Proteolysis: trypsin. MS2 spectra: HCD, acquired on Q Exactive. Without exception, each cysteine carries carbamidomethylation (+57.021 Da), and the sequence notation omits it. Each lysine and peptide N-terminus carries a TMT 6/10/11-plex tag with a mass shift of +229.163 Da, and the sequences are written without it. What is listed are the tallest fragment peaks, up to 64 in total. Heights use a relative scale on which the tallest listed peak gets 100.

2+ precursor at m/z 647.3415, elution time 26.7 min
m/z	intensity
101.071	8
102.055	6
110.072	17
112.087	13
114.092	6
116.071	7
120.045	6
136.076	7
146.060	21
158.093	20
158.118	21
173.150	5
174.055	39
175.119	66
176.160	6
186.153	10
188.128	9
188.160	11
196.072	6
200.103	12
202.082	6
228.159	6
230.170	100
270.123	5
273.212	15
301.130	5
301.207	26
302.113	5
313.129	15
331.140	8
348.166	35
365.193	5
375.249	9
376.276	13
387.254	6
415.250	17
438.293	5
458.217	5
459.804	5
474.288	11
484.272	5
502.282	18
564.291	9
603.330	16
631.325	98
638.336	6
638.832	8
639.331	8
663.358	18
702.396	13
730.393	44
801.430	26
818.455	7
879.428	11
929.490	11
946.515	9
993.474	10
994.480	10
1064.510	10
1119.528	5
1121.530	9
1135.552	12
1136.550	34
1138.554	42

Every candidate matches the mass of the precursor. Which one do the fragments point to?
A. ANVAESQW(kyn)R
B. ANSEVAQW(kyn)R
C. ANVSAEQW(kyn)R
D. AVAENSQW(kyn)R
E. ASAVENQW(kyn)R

B, peptide ANSEVAQW(kyn)R. Matched b and y ion counts: 8 for A, 13 for B, 8 for C, 6 for D and 6 for E.

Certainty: fairly high, 90%
Ion assignments: y1 = 175.119, y2 = 365.193, y4 = 564.291, y5 = 663.358, y7 = 879.428, y8 = 993.474, b1 = 301.207, b2 = 415.250, b3 = 502.282, b4 = 631.325, b5 = 730.393, b6 = 801.430, b7 = 929.490, y1-NH3 = 158.093, y2-NH3 = 348.166, b3-H2O = 484.272, a1 = 273.212, a2 = 387.254, a3 = 474.288, a4 = 603.330, a5 = 702.396, precursor-H2O++ = 638.336, precursor-NH3++ = 638.832, internal-AQ = 200.103, internal-NS = 202.082, imm Q = 101.071, imm E = 102.055, imm R-NH3 = 112.087, tag ion = 230.170, precursor-NH3++ isotope = 639.331, y8 isotope = 994.480